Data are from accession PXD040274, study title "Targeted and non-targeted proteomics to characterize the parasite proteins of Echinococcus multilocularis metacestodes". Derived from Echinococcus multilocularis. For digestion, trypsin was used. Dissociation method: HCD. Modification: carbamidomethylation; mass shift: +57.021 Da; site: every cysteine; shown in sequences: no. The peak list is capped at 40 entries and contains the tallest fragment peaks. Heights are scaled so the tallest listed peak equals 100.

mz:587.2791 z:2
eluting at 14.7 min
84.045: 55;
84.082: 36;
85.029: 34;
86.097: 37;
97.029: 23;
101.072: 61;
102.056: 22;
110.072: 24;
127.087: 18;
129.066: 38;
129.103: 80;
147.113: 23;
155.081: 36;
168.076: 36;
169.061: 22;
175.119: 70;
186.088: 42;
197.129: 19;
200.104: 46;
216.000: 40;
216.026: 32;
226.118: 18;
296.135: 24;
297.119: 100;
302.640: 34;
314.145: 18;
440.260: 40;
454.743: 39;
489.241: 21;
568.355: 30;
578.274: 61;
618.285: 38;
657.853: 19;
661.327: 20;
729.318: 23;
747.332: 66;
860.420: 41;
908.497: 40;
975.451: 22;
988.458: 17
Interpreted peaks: [(175.119, "y1"), (489.241, "y4"), (618.285, "y5"), (747.332, "y6"), (860.420, "y7"), (988.458, "y8"), (186.088, "b2"), (314.145, "b3"), (729.318, "y6-H2O"), (168.076, "b2-H2O"), (169.061, "b2-NH3"), (296.135, "b3-H2O"), (297.119, "b3-NH3"), (101.072, "a1"), (578.274, "p-H2O 2+"), (200.104, "internal QA"), (84.045, "imm E-H2O"), (86.097, "imm L/I"), (102.056, "imm E")]
Leading candidate: QGQIEEQADR 99%
Modifications: none | Molecular formula: C46H76N16O20 | Theoretical neutral mass: 1172.5422 Da | Precursor error: +1.2 ppm | Explained intensity: 55% | Bond coverage: 6 of 9 | Species: Echinococcus multilocularis | Neutral mass: 1172.544 Da | Order not fixed by the main ion series: Q1-G2, Q7-D9